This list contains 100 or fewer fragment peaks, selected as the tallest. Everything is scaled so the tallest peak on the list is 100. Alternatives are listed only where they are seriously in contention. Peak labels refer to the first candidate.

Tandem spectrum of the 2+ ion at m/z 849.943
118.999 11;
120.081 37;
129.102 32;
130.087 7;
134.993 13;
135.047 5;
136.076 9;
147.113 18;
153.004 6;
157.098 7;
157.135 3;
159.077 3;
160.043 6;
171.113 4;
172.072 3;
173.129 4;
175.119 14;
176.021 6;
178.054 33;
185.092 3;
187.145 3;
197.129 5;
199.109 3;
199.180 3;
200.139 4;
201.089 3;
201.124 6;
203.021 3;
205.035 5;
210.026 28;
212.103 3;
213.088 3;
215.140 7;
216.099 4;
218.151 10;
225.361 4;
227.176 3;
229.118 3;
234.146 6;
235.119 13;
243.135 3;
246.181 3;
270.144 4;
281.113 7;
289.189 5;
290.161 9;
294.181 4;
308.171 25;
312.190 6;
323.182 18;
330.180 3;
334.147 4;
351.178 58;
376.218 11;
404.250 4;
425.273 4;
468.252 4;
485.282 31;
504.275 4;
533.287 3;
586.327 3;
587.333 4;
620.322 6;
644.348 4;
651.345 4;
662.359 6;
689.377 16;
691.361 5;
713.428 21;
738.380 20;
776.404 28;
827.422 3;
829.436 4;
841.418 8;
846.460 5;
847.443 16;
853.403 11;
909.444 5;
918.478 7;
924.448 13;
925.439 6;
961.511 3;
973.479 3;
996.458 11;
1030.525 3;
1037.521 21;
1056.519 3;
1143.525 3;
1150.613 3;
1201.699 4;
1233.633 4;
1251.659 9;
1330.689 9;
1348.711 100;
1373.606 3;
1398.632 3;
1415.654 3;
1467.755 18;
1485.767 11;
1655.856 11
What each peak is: 147.113 [y1], 218.151 [y2], 289.189 [y3], 376.218 [y4], 504.275 [y5], 651.345 [y6], 738.380 [y7], 853.403 [y8], 924.448 [y9], 1037.521 [y10], 1150.613 [y11], 1251.659 [y12], 1348.711 [y13], 1485.767 [y14], 351.178 [b3], 662.359 [b6], 961.511 [b9], 129.102 [y1-H2O], 130.087 [y1-NH3], 200.139 [y2-H2O], 201.124 [y2-NH3], 1233.633 [y12-H2O], 1330.689 [y13-H2O], 1467.755 [y14-H2O], 644.348 [b6-H2O], 1030.525 [b10-H2O], 323.182 [a3], 841.418 [precursor-NH3 2+], 159.077 [int(SA)], 171.113 [int(PT-CO)], 187.145 [int(TI-CO)], 197.129 [int(TI-H2O)], 199.109 [int(PT)], 199.180 [int(II-CO)], 215.140 [int(TI)], 216.099 [int(QS)], 227.176 [int(II)], 235.119 [int(HP)], 294.181 [int(PTI-H2O)], 312.190 [int(PTI)], 425.273 [int(PTII)], 120.081 [imm(F)]
Top hit: [+43.0058]-GIHPTIIADSFQSAAK
P(correct): 0.90
Formula: C75H119N21O24
Theoretical neutral mass: 1697.8737 Da
Bond coverage: 14 of 15
Protein match: T-complex protein 1 subunit delta (CCT4, P39078)
Observed mass: 1697.871 Da
Order not shown by the fragments: G1-I2

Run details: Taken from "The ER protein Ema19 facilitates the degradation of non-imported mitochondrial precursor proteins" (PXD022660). The study's record names Chlamydomonas reinhardtii and Saccharomyces cerevisiae. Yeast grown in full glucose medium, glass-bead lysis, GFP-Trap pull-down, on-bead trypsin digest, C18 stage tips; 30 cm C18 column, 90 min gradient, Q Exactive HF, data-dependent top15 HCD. Experimental condition: material: cell lysate; medium: full medium with 2% glucose; extract: GFP-Trap co-immunoprecipitation, on-bead tryptic digest. Proteins were proteolysed with trypsin. Instrument of acquisition: Q Exactive HF. Fragment peaks have been charge-reduced to 1+ wherever their charge could be determined.